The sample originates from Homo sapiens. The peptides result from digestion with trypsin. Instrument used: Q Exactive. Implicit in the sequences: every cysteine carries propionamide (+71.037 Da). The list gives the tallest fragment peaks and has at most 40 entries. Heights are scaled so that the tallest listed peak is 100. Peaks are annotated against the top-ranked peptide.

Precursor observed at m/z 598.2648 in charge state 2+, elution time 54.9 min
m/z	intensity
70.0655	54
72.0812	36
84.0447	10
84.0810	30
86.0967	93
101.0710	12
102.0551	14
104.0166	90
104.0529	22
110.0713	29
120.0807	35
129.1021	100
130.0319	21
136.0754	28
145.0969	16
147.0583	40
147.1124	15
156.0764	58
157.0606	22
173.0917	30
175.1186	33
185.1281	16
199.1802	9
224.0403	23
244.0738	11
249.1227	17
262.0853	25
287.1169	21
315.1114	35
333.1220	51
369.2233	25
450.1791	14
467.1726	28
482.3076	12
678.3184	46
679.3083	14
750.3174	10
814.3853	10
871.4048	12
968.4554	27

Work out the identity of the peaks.
156.08 -> y1+ +H, 287.12 -> y2+ +M, 450.18 -> y3+ +Y, 750.32 -> y6+ +ATQ, 262.09 -> b2+ +CS, 333.12 -> b3+ +A, 244.07 -> b2-H2O+, 315.11 -> b3-H2O+, 147.06 -> a1+, 84.04 -> immonium Q-NH3, 86.10 -> immonium L/I, 101.07 -> immonium Q, 104.05 -> immonium M, 110.07 -> immonium H, 136.08 -> immonium Y

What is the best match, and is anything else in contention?
CSALATQYMH (confident)

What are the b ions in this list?
b2 and b3.